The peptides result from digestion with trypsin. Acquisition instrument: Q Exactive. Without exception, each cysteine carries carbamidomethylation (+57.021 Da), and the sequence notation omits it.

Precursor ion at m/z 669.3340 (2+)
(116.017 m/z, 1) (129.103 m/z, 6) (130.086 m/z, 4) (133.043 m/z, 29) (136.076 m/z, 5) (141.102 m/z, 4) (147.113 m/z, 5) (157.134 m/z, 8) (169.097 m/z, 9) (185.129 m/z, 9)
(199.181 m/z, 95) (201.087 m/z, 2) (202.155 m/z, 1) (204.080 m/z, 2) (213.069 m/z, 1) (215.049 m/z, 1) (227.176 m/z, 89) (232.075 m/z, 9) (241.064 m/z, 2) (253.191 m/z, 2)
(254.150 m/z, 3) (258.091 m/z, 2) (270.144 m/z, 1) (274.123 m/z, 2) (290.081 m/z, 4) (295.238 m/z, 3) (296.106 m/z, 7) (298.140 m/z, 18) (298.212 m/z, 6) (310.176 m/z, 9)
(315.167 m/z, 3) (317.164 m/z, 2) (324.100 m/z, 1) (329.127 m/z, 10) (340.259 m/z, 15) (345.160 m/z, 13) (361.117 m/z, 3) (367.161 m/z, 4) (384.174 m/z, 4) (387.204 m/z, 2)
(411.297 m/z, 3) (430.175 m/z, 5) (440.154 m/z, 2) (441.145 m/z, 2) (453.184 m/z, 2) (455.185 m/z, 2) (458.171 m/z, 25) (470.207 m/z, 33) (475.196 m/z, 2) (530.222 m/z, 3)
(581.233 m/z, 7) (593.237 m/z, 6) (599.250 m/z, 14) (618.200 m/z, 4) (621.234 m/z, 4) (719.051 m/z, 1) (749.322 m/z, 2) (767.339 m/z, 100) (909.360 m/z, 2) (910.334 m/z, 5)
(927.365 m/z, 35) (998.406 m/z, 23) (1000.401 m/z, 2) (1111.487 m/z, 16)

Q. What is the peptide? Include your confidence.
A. LLLACPAECYK 99%

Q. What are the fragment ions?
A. y1 at 147.113, y2 at 310.176, y3 at 470.207, y4 at 599.250, y6 at 767.339, y6(2+) at 384.174, y7 at 927.365, y8 at 998.406, y9 at 1111.487, b2 at 227.176, b3 at 340.259, b4 at 411.297, y1-H2O at 129.103, y1-NH3 at 130.086, y3-NH3 at 453.184, y4-H2O at 581.233, y6-H2O at 749.322, y7-H2O at 909.360, y7-H2O(2+) at 455.185, a2 at 199.181, int. PA-CO at 141.102, int. LA-CO at 157.134, int. PA at 169.097, int. LA at 185.129, int. AE at 201.087, int. AC-CO at 204.080, int. AC at 232.075, int. CP at 258.091, int. EC at 290.081, int. CY-CO at 296.106, int. PAE at 298.140, int. LLA at 298.212, int. CY at 324.100, int. ACP at 329.127, int. LAC at 345.160, int. AEC at 361.117, int. CPAE at 458.171, int. PAECY at 621.234, immonium C(cam) at 133.043, immonium Y at 136.076

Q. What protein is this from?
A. Ferredoxin like protein (TPE_1240, S5ZU79, Treponema pedis), residues 39 to 49.

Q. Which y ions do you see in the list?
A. y1, y2, y3, y4, y6, y7, y8 and y9.

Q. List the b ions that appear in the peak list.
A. b2, b3 and b4.